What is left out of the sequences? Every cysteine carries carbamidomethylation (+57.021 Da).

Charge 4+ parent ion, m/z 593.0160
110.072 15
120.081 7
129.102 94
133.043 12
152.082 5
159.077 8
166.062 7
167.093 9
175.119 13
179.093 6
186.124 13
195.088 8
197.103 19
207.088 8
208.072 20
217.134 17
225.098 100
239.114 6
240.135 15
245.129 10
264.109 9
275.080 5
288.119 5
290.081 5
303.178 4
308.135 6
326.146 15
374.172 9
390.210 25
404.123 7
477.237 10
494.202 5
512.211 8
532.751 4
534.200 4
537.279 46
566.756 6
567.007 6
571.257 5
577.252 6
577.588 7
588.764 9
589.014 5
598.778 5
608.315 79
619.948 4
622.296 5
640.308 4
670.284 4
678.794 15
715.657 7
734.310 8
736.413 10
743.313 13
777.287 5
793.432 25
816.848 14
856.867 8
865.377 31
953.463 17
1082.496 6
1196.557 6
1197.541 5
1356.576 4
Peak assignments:
175.119  y(1) +R
303.178  y(2) +Q
390.210  y(3) +S
537.279  y(4) +F
608.315  y(5) +A
736.413  y(6) +K
793.432  y(7) +G
953.463  y(8) +C
477.237  y(8)(2+)
1082.496  y(9) +E
1196.557  y(10) +N
598.778  y(10)(2+)
1356.576  y(11) +C
678.794  y(11)(2+)
743.313  y(12)(2+) +E
816.848  y(13)(2+) +F
865.377  y(14)(2+) +P
577.252  y(14)(3+)
619.948  y(15)(3+) +K
715.657  y(18)(3+) +TGE
571.257  y(19)(4+) +H
225.098  b(2) +SH
326.146  b(3) +T
512.211  b(5) +GE
640.308  b(6) +K
532.751  y(9)-H2O(2+)
670.284  y(11)-NH3(2+)
734.310  y(12)-H2O(2+)
856.867  y(14)-NH3(2+)
207.088  b(2)-H2O
308.135  b(3)-H2O
494.202  b(5)-H2O
622.296  b(6)-H2O
197.103  a(2)
588.764  precursor-NH3(4+)
159.077  int. TG
186.124  int. GK
217.134  int. PF-CO
239.114  int. HT
245.129  int. PF
275.080  int. CN
288.119  int. TGE
290.081  int. EC
374.172  int. PFE
404.123  int. ECN
534.200  int. PFEC
777.287  int. PFECNE
110.072  imm(H)
120.081  imm(F)
133.043  imm(C(cam))
577.588  y(14)(3+) M+1
589.014  precursor-NH3(4+) M+1
ID: SHTGEKPFECNECGKAFSQR (secure)
Chemical formula: C98H149N31O34S2; Calculated mass: 2368.0325 Da; Precursor mass error: +1.0 ppm; Explained intensity: 78%; Neutral mass: 2368.035 Da

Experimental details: Experimental condition: run type: standard. Ion dissociation was performed by HCD. Source: synthetic peptides.